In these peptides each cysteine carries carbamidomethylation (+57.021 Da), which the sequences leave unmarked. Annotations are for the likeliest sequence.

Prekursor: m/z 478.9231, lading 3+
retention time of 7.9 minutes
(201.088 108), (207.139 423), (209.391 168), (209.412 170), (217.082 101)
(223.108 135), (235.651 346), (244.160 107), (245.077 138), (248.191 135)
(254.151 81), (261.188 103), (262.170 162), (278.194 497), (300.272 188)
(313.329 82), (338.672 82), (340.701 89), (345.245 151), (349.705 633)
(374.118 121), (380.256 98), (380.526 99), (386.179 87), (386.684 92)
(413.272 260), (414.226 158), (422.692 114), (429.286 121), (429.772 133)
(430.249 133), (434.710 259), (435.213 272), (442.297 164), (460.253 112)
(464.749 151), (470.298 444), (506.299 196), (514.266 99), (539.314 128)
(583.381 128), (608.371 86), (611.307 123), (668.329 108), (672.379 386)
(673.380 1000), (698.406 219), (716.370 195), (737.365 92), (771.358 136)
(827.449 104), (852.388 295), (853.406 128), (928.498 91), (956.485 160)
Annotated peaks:
y_6	737.365
y_7 +D	852.388
b_3 +R(+6)LH	413.272
b_3++	207.139
b_4 +G	470.298
b_4++	235.651
b_5 +L	583.381
b_6 +D	698.406
b_6++	349.705
b_7 +E	827.449
b_7++	414.226
b_8 +E	956.485
b_9++ +A	514.266
y_2-H2O	261.188
y_2-NH3	262.170
b_6-H2O++	340.701
a_4	442.297
a_8	928.498
DEE internal	374.118
Candidate peptides:
1. R(+6)LHGLDEEAEQK(+4) [0.99]
Modified residues: a heavy SILAC label on R1 and a SILAC label on K12
Precursor mass error: -2.3 ppm
Bond coverage: 7 of 11
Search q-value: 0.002
Species: Homo sapiens
Measured neutral mass: 1433.747 Da
Residues whose order the peaks leave open: R1-H3, E10-K12

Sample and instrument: The biological material was derived from Homo sapiens. Sample details: strain: Jurkat (CD22BBz CAR clone) co-incubated with NALM6; material: cells; time: 15 min co-incubation; extract: phosphopeptides (TiO2 and Fe-NTA enrichment); fraction: high pH fraction 5. enzyme=trypsin. Tandem mass spectra were obtained on Q Exactive HF-X by means of HCD fragmentation.